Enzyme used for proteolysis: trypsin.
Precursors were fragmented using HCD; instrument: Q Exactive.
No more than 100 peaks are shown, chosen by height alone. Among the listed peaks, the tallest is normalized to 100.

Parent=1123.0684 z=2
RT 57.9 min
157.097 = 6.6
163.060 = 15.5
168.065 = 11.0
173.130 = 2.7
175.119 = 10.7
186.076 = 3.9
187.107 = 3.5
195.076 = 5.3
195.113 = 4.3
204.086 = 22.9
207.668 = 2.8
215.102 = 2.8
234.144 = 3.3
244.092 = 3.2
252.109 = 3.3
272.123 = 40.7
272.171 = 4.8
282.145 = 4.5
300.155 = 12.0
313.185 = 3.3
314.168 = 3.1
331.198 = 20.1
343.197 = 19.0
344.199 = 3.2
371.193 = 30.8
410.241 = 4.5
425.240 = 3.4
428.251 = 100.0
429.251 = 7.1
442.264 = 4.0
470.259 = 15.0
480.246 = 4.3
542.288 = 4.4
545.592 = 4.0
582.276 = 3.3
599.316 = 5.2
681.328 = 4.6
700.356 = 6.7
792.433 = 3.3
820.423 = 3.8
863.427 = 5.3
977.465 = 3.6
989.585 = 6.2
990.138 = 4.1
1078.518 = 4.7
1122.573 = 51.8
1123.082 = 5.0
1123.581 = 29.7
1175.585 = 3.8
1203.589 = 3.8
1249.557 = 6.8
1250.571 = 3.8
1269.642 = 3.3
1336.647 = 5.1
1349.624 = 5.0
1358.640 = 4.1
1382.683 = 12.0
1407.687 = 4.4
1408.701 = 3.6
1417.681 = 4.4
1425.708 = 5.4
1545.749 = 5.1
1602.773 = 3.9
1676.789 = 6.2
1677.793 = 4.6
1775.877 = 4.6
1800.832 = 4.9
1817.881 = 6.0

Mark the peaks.
m/z 234.144: y2
m/z 331.198: y3
m/z 428.251: y4
m/z 542.288: y5
m/z 599.316: y6
m/z 700.356: y7
m/z 863.427: y8
m/z 1425.708: y13
m/z 1676.789: y16
m/z 1775.877: y17
m/z 157.097: b2
m/z 272.123: b3
m/z 371.193: b4
m/z 470.259: b5
m/z 820.423: b9
m/z 1269.642: b13
m/z 1382.683: b14
m/z 1545.749: b15
m/z 1817.881: b18
m/z 313.185: y3-H2O
m/z 314.168: y3-NH3
m/z 410.241: y4-H2O
m/z 582.276: y6-NH3
m/z 1407.687: y13-H2O
m/z 1602.773: y15-NH3
m/z 1800.832: b18-NH3
m/z 343.197: a4
m/z 442.264: a5
m/z 792.433: a9
m/z 187.107: int VD-CO
m/z 195.113: int PP
m/z 215.102: int VD
m/z 252.109: int GGH
m/z 282.145: int PPS
m/z 344.199: a4 iso1
m/z 429.251: y4 iso1
m/z 1408.701: y13-H2O iso1
m/z 1677.793: y16 iso1

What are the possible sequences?
GVDVVVGGHSNTFLYTGNPPSK
Match confidence: secure

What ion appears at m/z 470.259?
The annotation at m/z 470.259 is b5, which stands for the first 5 residues (GVDVV), charge 1+.

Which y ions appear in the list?
y2, y3, y4, y5, y6, y7, y8, y13, y16 and y17.

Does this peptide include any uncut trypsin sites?
No.

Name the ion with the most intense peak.
The peak at m/z 428.251 is the ion y4, which here means the last 4 residues (PPSK), charge 1+.